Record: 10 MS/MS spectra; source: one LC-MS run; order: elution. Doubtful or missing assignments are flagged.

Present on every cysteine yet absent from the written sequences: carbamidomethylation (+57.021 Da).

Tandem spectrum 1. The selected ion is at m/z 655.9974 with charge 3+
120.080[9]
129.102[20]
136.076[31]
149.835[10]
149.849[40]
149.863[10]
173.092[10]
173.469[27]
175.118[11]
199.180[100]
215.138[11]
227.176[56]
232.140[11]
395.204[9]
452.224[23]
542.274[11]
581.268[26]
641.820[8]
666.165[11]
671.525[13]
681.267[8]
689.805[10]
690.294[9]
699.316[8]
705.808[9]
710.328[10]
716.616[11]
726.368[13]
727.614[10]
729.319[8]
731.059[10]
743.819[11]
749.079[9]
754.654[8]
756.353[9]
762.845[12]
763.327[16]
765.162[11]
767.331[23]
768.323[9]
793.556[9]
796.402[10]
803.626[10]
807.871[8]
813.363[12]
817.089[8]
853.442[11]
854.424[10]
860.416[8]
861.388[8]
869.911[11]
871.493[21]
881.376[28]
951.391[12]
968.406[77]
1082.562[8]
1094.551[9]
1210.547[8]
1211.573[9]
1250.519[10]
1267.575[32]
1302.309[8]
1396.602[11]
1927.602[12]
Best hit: LILTGAEGK[GG]SNGEEGYGR picked at isotope +1
Reliability: secure
Monoisotopic mass: 1963.9599 Da | Intensity explained: 52% | Source protein: Anaphase-promoting complex subunit 5 (Anapc5, Q8BTZ4)
Fragment annotation: 199.180 = a2, 968.406 = y9, 227.176 = b2, 1267.575 = y11, 136.076 = imm. Y, 881.376 = y8, 581.268 = y5, 452.224 = y4, 767.331 = y7, 813.363 = y15++, 951.391 = y9-NH3, 762.845 = y14++, 869.911 = y16++, 215.138 = internal-LT, 232.140 = y2, 175.118 = y1, 1396.602 = y12, 689.805 = y12-H2O++, 395.204 = y3, 690.294 = y12-NH3++, 1210.547 = y10, 861.388 = y16-NH3++

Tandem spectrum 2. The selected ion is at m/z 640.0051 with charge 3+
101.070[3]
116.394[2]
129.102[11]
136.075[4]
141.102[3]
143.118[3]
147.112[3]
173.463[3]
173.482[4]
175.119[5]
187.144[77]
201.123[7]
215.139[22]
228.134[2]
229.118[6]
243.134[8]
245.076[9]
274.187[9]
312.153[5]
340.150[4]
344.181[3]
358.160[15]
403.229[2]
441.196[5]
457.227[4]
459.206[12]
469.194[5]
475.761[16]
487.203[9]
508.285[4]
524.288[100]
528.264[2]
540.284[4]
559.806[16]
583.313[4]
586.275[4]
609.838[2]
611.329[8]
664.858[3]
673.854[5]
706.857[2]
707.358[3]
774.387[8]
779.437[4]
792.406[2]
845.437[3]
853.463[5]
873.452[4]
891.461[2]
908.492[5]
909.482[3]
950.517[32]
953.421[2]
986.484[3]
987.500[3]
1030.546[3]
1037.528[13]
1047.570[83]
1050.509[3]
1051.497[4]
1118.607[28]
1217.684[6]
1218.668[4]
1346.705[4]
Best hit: TIEDIEVAPPK[GG]AHEVR
Reliability: secure
Monoisotopic mass: 1916.9956 Da | Mass error: -1.1 ppm | Intensity explained: 82% | Source protein: Alcohol dehydrogenase 1 (Adh1, P00329) | Cleavage: one end was not made by the enzyme
Fragment annotation: 524.288 = y8++, 1047.570 = y8, 187.144 = a2, 950.517 = y7, 1118.607 = y9, 215.139 = b2, 475.761 = y7++, 559.806 = y9++, 358.160 = internal-IED, 459.206 = b4, 274.187 = y2, 487.203 = internal-EDIE, 245.076 = internal-ED, 611.329 = y5, 774.387 = internal-PPK[GG]AHE, 243.134 = internal-IE, 201.123 = internal-DI-CO, 229.118 = internal-DI, 1217.684 = y10, 175.119 = y1, 853.463 = y6, 441.196 = b4-H2O, 673.854 = y11++, 540.284 = y4, 340.150 = internal-IED-H2O, 508.285 = internal-APPK[GG], 457.227 = internal-DIEV, 1346.705 = y11, 344.181 = b3, 664.858 = y11-H2O++, 1030.546 = y8-NH3, 403.229 = y3

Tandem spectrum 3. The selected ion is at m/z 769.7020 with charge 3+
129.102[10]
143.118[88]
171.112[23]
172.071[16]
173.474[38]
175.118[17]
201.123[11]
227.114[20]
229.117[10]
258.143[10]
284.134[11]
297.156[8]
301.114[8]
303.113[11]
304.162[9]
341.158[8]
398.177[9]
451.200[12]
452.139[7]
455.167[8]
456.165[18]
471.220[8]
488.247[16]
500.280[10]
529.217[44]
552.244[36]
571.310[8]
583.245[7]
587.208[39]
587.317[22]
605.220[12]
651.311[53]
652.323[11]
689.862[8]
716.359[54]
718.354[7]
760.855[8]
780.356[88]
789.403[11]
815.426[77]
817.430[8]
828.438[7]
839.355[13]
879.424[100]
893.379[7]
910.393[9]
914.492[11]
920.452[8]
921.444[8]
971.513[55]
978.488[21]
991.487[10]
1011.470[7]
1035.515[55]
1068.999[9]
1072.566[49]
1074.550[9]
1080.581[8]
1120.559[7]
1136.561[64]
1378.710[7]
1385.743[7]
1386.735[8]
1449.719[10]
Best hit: GIGNEEEGAAK[GG]TGVVEVTM[Oxidation]ER picked at isotope +1
Reliability: secure
Monoisotopic mass: 2305.0856 Da | Intensity explained: 73% | Source protein: Interferon-inducible GTPase 1 (Iigp1, Q9QZ85)
Fragment annotation: 879.424 = y7, 143.118 = a2, 780.356 = y6, 815.426 = y7-CH4SO, 1136.561 = y10, 1035.515 = y9, 971.513 = y9-CH4SO, 716.359 = y12-H2O++, 651.311 = y5, 1072.566 = y10-CH4SO, 552.244 = y4, 171.112 = b2, 587.317 = y5-CH4SO, 978.488 = y8, 175.118 = y1, 172.071 = internal-GN, 488.247 = y4-CH4SO, 839.355 = b9-H2O, 451.200 = y3, 789.403 = y14++, 914.492 = y8-CH4SO, 201.123 = internal-VT, 229.117 = internal-VE, 1449.719 = y12, 500.280 = internal-K[GG]TGV, 258.143 = internal-TGV, 910.393 = b10-H2O, 304.162 = y2, 301.114 = internal-GNE, 471.220 = b5, 1386.735 = y12-CH4SO M+1, 689.862 = y11++, 1378.710 = y11, 583.245 = b6-NH3, 1385.743 = y12-CH4SO

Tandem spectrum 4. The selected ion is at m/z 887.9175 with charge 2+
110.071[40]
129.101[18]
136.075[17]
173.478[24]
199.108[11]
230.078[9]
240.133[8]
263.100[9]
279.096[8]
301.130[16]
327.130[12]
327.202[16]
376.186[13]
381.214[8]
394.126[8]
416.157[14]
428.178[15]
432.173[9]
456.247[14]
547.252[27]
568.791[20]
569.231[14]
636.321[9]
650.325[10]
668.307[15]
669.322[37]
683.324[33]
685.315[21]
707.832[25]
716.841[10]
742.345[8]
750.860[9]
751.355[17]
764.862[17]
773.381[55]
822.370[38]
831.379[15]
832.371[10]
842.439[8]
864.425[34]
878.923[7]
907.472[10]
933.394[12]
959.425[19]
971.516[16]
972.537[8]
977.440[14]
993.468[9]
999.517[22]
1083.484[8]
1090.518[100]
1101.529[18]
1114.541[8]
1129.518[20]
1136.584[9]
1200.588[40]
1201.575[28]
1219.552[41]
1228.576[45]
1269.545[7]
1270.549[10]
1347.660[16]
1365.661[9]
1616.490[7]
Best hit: GGDPTKEPEPVVHYDI plus a sodium ion in place of a proton (+21.982 Da), site not determined
Reliability: probable
Source protein: NADH dehydrogenase [ubiquinone] 1 beta subcomplex subunit 8, mitochondrial (Ndufb8, Q9D6J5)
Fragment annotation: 1090.518 = y9, 773.381 = y13++, 1228.576 = b12, 1219.552 = y10, 1200.588 = a12, 110.071 = imm. H, 822.370 = b15++, 683.324 = b13++, 547.252 = y4, 685.315 = b7, 1129.518 = b11, 764.862 = b14++, 136.075 = imm. Y, 327.202 = internal-PTK, 1347.660 = y11, 301.130 = internal-HY, 428.178 = b5, 456.247 = internal-PTKE, 416.157 = internal-HYD, 933.394 = b9, 327.130 = b4, 199.108 = internal-PT, 993.468 = y8, 230.078 = b3, 279.096 = internal-YD, 842.439 = y7

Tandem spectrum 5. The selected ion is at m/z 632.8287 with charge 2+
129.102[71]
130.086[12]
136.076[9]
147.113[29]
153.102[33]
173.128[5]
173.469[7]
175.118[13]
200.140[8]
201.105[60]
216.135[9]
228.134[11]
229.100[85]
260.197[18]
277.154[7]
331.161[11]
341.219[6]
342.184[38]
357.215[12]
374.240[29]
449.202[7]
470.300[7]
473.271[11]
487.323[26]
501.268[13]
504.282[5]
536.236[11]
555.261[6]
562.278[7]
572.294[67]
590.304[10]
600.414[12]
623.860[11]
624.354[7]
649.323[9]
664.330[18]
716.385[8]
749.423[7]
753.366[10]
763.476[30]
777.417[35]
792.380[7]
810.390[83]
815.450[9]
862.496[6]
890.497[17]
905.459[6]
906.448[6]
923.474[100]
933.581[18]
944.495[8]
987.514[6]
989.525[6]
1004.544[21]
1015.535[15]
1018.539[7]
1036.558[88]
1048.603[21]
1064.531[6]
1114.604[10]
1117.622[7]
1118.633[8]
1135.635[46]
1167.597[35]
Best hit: PMILGYW[Oxidation]NVR
Reliability: favoured
Fragment annotation: 923.474 = y7, 1036.558 = y8, 229.100 = b2, 810.390 = y6, 572.294 = y4-H2O, 201.105 = a2, 342.184 = b3, 1167.597 = y9, 175.118 = y1, 590.304 = y4, 753.366 = y5, 136.076 = imm. Y, 906.448 = y7-NH3

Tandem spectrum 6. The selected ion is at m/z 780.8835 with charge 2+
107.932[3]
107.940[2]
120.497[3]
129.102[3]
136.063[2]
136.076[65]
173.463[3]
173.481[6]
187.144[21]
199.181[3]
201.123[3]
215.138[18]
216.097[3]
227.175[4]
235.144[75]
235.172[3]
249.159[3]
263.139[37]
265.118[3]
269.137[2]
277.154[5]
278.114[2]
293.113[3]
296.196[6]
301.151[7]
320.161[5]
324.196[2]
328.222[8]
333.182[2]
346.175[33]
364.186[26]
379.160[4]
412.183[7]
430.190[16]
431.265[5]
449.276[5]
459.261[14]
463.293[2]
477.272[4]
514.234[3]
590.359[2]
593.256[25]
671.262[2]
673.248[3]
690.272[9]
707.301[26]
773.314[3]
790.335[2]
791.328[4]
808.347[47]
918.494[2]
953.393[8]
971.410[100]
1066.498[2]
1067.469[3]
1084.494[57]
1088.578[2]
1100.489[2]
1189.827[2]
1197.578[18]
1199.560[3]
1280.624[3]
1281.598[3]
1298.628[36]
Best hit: YVTLIYTNYEN[Ammonia-loss]GK
Reliability: favoured
Fragment annotation: 971.410 = y8, 235.144 = a2, 136.076 = imm. Y, 1084.494 = y9, 808.347 = y7, 263.139 = b2, 1298.628 = y11, 346.175 = b3-H2O, 364.186 = b3, 707.301 = y6, 593.256 = y5, 187.144 = internal-TL-CO, 1197.578 = y10, 215.138 = internal-TL, 430.190 = y4, 459.261 = b4-H2O, 690.272 = y6-NH3, 328.222 = internal-TLI, 953.393 = y8-H2O, 412.183 = y4-H2O, 301.151 = y3, 449.276 = a4, 277.154 = internal-IY, 791.328 = y7-NH3, 379.160 = internal-YTN, 227.175 = internal-LI, 477.272 = b4, 1067.469 = y9-NH3, 265.118 = internal-YT, 1281.598 = y11-NH3, 201.123 = internal-VT, 216.097 = internal-TN, 249.159 = internal-IY-CO, 129.102 = y1-H2O, 293.113 = internal-YE, 1280.624 = y11-H2O, 199.181 = internal-LI-CO, 790.335 = y7-H2O, 590.359 = b5, 278.114 = internal-NY

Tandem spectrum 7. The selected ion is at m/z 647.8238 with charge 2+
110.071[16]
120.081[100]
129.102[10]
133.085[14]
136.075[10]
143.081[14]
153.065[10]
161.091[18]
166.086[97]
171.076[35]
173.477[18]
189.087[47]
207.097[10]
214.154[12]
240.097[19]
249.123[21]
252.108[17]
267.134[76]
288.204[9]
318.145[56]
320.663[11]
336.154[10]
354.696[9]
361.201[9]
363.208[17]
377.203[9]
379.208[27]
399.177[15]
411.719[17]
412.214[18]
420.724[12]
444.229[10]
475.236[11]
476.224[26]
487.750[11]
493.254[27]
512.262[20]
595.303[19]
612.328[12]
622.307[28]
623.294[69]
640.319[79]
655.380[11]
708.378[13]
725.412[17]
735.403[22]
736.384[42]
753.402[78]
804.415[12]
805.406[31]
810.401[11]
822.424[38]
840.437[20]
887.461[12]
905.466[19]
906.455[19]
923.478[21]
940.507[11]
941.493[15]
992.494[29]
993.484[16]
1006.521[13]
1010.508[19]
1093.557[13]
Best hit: QIHNFISTSTF
Reliability: secure
Monoisotopic mass: 1293.6354 Da | Mass error: -1.8 ppm | Intensity explained: 71% | Source protein: Alcohol dehydrogenase 1 (Adh1, P00329) | Cleavage: one end was not made by the enzyme
Fragment annotation: 120.081 = imm. F, 166.086 = y1, 640.319 = b5, 753.402 = b6, 267.134 = y2, 623.294 = b5-NH3, 189.087 = internal-ST, 736.384 = b6-NH3, 822.424 = b7-H2O, 171.076 = internal-ST-H2O, 622.307 = b5-H2O, 379.208 = b3, 493.254 = b4, 476.224 = b4-NH3, 735.403 = b6-H2O, 923.478 = b8-H2O, 249.123 = y2-H2O, 840.437 = b7, 512.262 = internal-IHNF, 1010.508 = b9-H2O, 161.091 = internal-ST-CO, 412.214 = b7-NH3++, 411.719 = b7-H2O++, 252.108 = internal-HN, 725.412 = a6, 110.071 = imm. H, 399.177 = internal-HNF, 941.493 = b8, 612.328 = a5, 420.724 = b7++, 214.154 = a2, 475.236 = b4-H2O, 320.663 = b5++, 336.154 = y3-H2O, 361.201 = b3-H2O, 377.203 = b6++

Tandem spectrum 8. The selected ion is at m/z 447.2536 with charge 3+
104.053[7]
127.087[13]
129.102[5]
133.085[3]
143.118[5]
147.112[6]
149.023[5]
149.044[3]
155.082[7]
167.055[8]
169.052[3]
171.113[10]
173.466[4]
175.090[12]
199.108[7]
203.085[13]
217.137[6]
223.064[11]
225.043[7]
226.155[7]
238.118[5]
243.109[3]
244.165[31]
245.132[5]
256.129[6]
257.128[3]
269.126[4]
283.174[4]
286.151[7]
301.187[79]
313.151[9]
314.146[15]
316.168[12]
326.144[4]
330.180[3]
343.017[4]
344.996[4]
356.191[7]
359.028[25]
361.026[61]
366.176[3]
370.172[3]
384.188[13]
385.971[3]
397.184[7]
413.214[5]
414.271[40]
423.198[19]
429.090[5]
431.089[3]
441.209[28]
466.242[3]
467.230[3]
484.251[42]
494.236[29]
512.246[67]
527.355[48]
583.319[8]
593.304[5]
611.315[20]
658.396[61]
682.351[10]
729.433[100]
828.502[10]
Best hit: PTGGAGAVAMLIGPK
Reliability: secure
Monoisotopic mass: 1338.7330 Da | Mass error: +4.5 ppm | Intensity explained: 79% | Source protein: Hydroxymethylglutaryl-CoA synthase, mitochondrial (Hmgcs2, P54869)
Fragment annotation: 729.433 = y7, 301.187 = y3, 512.246 = b7, 658.396 = y6, 527.355 = y5, 484.251 = a7, 414.271 = y4, 244.165 = y2, 494.236 = b7-H2O, 441.209 = b6, 611.315 = b8, 423.198 = b6-H2O, 127.087 = internal-GP-CO, 203.085 = internal-AM, 384.188 = b5, 316.168 = internal-AML, 175.090 = internal-AM-CO, 828.502 = y8, 682.351 = b9, 171.113 = a2, 313.151 = b4, 583.319 = a8, 199.108 = b2, 226.155 = y2-H2O, 155.082 = internal-GP, 356.191 = a5, 104.053 = imm. M, 217.137 = internal-ML-CO, 256.129 = b3, 147.112 = y1, 413.214 = a6, 238.118 = b3-H2O, 129.102 = y1-H2O, 593.304 = b8-H2O, 245.132 = internal-ML, 283.174 = y3-H2O, 366.176 = b5-H2O, 243.109 = internal-GGAG

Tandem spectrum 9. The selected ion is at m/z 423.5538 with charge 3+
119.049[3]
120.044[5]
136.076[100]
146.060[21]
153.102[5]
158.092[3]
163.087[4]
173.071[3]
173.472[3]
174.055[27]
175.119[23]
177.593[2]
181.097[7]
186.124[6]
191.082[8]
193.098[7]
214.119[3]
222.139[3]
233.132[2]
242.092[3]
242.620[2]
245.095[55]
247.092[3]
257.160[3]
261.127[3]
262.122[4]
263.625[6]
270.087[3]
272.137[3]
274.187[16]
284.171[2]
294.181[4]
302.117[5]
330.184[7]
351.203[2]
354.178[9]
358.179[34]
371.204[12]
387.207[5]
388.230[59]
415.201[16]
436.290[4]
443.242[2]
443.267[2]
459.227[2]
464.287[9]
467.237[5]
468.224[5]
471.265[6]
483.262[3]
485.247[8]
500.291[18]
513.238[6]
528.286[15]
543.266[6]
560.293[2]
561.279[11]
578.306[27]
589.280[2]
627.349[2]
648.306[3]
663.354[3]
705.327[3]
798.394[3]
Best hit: PM[Oxidation]ILGYW[Trp->Kynurenin]NVR
Reliability: probable
Other candidates: P[Oxidation]MILGYW[Trp->Kynurenin]NVR (outside chance)
These differ only in where the modification sits.
Monoisotopic mass: 1267.6383 Da | Mass error: +1.0 ppm | Intensity explained: 68% | Source protein: Glutathione S-transferase Mu 1 (Gstm1, P10649)
Fragment annotation (best match): 136.076 = imm. Y, 388.230 = y3, 245.095 = b2, 358.179 = b3, 578.306 = y4, 175.119 = y1, 500.291 = a5, 274.187 = y2, 528.286 = b5, 371.204 = y3-NH3, 561.279 = y4-NH3, 464.287 = b5-CH4SO, 330.184 = a3, 181.097 = b2-CH4SO, 186.124 = internal-NV-CO, 471.265 = b4, 294.181 = b3-CH4SO, 158.092 = y1-NH3, 257.160 = y2-NH3, 214.119 = internal-NV, 261.127 = internal-M[Oxidation]I, 798.394 = y6, 233.132 = internal-M[Oxidation]I-CO, 560.293 = y4-H2O, 443.267 = a4, 627.349 = b6-CH4SO

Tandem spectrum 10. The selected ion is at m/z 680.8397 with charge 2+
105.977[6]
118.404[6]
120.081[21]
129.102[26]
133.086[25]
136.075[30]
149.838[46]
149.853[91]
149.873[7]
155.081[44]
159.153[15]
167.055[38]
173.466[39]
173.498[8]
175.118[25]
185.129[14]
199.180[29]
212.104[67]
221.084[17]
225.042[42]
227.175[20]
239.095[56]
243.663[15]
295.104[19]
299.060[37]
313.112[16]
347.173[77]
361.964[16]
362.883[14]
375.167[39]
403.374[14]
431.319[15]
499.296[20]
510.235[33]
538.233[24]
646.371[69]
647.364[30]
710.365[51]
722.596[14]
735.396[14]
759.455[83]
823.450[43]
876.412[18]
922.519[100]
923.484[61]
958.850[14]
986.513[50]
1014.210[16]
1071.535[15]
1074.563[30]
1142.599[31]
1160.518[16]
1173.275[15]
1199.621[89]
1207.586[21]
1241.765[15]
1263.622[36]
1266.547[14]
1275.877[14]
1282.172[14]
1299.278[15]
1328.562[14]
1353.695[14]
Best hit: PGGYYLFLQM[Oxidation]R
Reliability: secure
Monoisotopic mass: 1359.6645 Da | Mass error: +0.2 ppm | Intensity explained: 48% | Source protein: Guanylate-binding protein 2 (Gbp2, Q9Z0E6)
Fragment annotation: 922.519 = y7-CH4SO, 1199.621 = y10-CH4SO, 759.455 = y6-CH4SO, 347.173 = y5-NH3++, 646.371 = y5-CH4SO, 212.104 = b3, 710.365 = y5, 986.513 = y7, 155.081 = b2, 823.450 = y6, 375.167 = b4, 1263.622 = y10, 510.235 = a5, 1142.599 = y9-CH4SO, 136.075 = imm. Y, 175.118 = y1, 538.233 = b5, 120.081 = imm. F, 499.296 = y4-CH4SO

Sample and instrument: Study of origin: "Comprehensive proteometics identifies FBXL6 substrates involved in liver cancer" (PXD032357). The specimen is from Mus musculus. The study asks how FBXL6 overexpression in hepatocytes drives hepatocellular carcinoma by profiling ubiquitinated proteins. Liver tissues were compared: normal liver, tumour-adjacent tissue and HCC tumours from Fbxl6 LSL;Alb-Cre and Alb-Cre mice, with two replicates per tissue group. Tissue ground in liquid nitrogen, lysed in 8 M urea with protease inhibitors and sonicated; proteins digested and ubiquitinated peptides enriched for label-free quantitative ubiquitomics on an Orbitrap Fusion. The sample: material: liver tissue; health: tumour-adjacent tissue. Proteolysis was carried out with trypsin. Acquisition details: instrument Orbitrap Fusion, fragmentation HCD.